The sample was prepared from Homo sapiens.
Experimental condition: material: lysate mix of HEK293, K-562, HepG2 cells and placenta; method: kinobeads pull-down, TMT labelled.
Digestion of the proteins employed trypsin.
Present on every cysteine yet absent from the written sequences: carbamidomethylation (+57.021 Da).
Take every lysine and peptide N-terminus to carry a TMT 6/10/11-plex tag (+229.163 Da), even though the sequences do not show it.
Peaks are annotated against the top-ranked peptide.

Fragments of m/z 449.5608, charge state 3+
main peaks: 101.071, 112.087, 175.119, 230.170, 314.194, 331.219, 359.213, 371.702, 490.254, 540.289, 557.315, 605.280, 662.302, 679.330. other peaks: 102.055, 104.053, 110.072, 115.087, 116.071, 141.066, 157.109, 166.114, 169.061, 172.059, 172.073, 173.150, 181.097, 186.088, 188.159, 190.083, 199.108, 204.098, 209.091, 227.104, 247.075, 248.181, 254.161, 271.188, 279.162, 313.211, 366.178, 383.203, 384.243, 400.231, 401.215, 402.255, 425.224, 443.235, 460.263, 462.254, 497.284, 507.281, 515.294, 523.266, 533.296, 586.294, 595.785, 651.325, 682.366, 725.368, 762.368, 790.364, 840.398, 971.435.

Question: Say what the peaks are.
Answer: 605.280 b3; 175.119 y1; 359.213 b1; 540.289 y4-17; 490.254 b2; 662.302 b4; 230.170 intact tag; 331.219 y2; 101.071 immonium Q; 112.087 immonium R-17; 371.702 y6^2+; 314.194 y2-17; 557.315 y4; 104.053 immonium M; 166.114 y2^2+; 443.235 y3-17; 186.088 internal GQ; 383.203 internal PER; 102.055 immonium E; 462.254 a2; 227.104 internal PE; 279.162 y4^2+; 790.364 b5; 725.368 y6-17; 762.368 a5; 157.109 y1-18; 840.398 y7-17; 460.263 y3; 971.435 y8-17; 247.075 internal MD; 209.091 internal PE-18; 313.211 y2-18; 199.108 internal PE-28

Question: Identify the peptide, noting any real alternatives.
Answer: EMDGQPERR
Reliability: high
Also possible: none found

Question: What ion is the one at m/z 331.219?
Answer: m/z: 331.219 | Ion: y2 | Description: the last 2 residues (RR), charge 1+

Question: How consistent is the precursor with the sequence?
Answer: Error in ppm: -0.4 (calculated m/z 449.5610).

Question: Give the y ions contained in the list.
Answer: y1, y2, y3, y4 and y6.

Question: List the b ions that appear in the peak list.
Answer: b1, b2, b3, b4 and b5.